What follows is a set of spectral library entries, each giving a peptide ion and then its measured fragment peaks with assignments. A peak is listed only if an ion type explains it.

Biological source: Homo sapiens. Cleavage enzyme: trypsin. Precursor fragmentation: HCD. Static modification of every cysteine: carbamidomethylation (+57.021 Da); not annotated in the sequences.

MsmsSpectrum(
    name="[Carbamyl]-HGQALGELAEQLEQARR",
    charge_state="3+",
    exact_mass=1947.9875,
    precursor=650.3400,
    peaks=[(884.967, 100.0, "y16++"), (700.368, 73.9, "y12++"), (349.125, 63.7, "b3-NH3"), (792.428, 63.4, "y14++"), (756.909, 60.7, "y13++"), (175.119, 43.5, "y1"), (153.077, 38.2, "a1"), (238.094, 36.4, "b2"), (420.162, 34.3, "b4-NH3"), (181.072, 30.8, "b1"), (607.338, 24.1, "y10++"), (856.457, 23.0, "y15++"), (847.949, 14.9, "y15-NH3++"), (450.756, 14.2, "y7++"), (257.124, 13.9, "internal-GQA"), (642.332, 13.5, "y5-NH3"), (644.665, 11.9, "p-NH3+++"), (1083.556, 11.0, "y9-NH3"), (300.155, 10.0, "internal-LGE"), (530.316, 9.3, "y4"), (1012.517, 8.7, "y8-NH3"), (371.192, 5.3, "internal-EQL"), (513.286, 5.3, "y4-NH3"), (186.087, 5.0, "internal-GQ"), (755.419, 4.8, "y6-NH3"), (671.851, 4.7, "y11++"), (265.662, 4.6, "y4++"), (187.071, 4.4, "internal-GE"), (883.478, 4.4, "y7-NH3"), (1196.639, 4.1, "y10-NH3"), (533.241, 3.7, "b5-NH3"), (876.458, 3.5, "y16-NH3++"), (644.333, 3.4, "p-H2O+++"), (550.792, 3.4, "y9++"), (719.316, 3.4, "b7-NH3")]
)
Confidence: high, 90%

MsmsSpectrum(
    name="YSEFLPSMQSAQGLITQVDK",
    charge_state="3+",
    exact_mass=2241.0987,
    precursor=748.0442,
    peaks=[(873.507, 100.0, "y8"), (136.076, 96.7, "imm(Y)"), (590.317, 82.5, "y5"), (104.054, 69.8, "imm(M)"), (703.399, 67.9, "y6"), (801.914, 62.5, "y15++"), (120.081, 58.6, "imm(F)"), (364.150, 47.6, "internal-SEF"), (1159.637, 45.5, "y11"), (1001.568, 45.3, "y9"), (147.113, 43.6, "y1"), (444.193, 42.7, "internal-PSMQ"), (362.136, 37.8, "b3-H2O"), (262.141, 37.6, "y2"), (101.072, 36.6, "imm(Q)"), (380.146, 34.9, "b3"), (527.214, 31.6, "b4"), (185.093, 31.2, "internal-PS"), (640.298, 30.2, "b5"), (612.304, 26.3, "a5"), (129.102, 26.3, "y1-H2O"), (251.104, 26.0, "b2"), (233.093, 25.7, "b2-H2O"), (199.181, 25.3, "internal-LI-CO"), (361.211, 25.0, "y3"), (793.406, 24.6, "y15-NH3++"), (223.109, 24.5, "a2"), (489.268, 24.2, "y4"), (1072.601, 24.0, "y10"), (102.056, 22.4, "imm(E)"), (257.125, 22.0, "internal-AQG"), (984.536, 21.2, "y9-NH3"), (816.484, 21.0, "y7"), (499.219, 20.5, "a4"), (277.119, 20.3, "internal-EF"), (477.233, 20.0, "internal-SEFL"), (130.087, 18.2, "y1-NH3"), (167.082, 18.1, "internal-PS-H2O"), (230.115, 18.0, "internal-TQ"), (622.291, 17.4, "b5-H2O"), (217.082, 17.0, "internal-SE"), (492.282, 16.7, "y9-H2O++"), (171.113, 15.4, "internal-GL"), (261.160, 14.4, "internal-FL"), (227.176, 13.6, "internal-LI"), (200.104, 13.0, "internal-AQ"), (316.133, 12.5, "internal-PSM")]
)
Confidence: very high, 99%

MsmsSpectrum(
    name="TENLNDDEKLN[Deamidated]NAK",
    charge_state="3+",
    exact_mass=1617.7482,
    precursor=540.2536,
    peaks=[(203.103, 100.0, "a2"), (129.102, 79.8, "y1-H2O"), (200.139, 53.8, "y2-H2O"), (231.097, 50.6, "b2"), (147.113, 40.5, "y1"), (560.301, 21.0, "y5"), (218.149, 20.8, "y2"), (447.217, 20.3, "y4"), (581.273, 19.6, "y10++"), (694.838, 19.3, "y12++"), (102.055, 18.5, "imm(E)"), (130.086, 17.6, "y1-NH3"), (332.191, 13.7, "y3"), (637.813, 11.1, "y11++"), (201.123, 10.9, "y2-NH3"), (345.139, 7.9, "b3"), (400.220, 7.8, "y7-H2O++"), (213.087, 7.0, "b2-H2O"), (1161.522, 6.9, "y10"), (524.253, 6.8, "y9++")]
)
Confidence: high, 85%
Lower-ranked matches: TENLNDDEKLNN[Deamidated]AK, very low, 5%